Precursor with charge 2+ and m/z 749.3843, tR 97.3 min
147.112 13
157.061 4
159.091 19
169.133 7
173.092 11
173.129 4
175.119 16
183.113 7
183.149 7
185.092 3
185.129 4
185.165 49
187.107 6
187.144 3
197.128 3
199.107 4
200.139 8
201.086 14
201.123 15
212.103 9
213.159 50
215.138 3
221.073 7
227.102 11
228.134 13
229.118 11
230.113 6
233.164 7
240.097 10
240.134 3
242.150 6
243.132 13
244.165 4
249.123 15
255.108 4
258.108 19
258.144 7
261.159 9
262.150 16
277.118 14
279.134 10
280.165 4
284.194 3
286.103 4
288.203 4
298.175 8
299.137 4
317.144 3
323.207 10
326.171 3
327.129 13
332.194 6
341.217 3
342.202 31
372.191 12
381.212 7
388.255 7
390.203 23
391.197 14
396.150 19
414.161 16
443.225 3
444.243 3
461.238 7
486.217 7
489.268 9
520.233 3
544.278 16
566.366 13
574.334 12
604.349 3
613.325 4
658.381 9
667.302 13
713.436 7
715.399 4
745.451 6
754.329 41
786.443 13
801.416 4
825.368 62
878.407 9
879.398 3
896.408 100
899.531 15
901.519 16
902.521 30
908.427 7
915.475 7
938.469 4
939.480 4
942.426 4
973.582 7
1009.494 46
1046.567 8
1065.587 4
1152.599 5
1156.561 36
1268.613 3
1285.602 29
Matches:
- VLEFLAASFEESR 0.99
Mods: none; Elemental formula: C68H104N16O22; Calculated monoisotopic mass: 1496.7511 Da; Intensity explained: 54%; Backbone bonds with an ion: 11 of 12; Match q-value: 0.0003; Organism: Rattus norvegicus; Neutral mass: 1496.754 Da
Ions assigned: 175.12 = y1, 262.15 = y2, 391.20 = y3, 520.23 = y4, 667.30 = y5, 754.33 = y6, 825.37 = y7, 896.41 = y8, 1009.49 = y9, 1156.56 = y10, 1285.60 = y11, 213.16 = b2, 342.20 = b3, 489.27 = b4, 878.41 = y8-H2O, 185.17 = a2, 185.13 = LA internal, 212.10 = AAS-H2O internal, 215.14 = LE-CO internal, 230.11 = AAS internal, 233.16 = FL-CO internal, 243.13 = LE internal, 249.12 = EF-CO internal, 261.16 = FL internal, 277.12 = EF internal, 332.19 = FLA internal, 372.19 = LEF-H2O internal, 390.20 = LEF internal, 461.24 = EFLA internal

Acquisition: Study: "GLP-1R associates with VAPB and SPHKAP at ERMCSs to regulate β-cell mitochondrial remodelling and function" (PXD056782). Origin (species): Rattus norvegicus. Experimental condition: material: beta cell line (insulinoma cells); extract: anti-FLAG co-immunoprecipitate, on-bead tryptic digest. The protein sample was treated with trypsin for digestion. MS instrument: Q Exactive | fragmentation: HCD.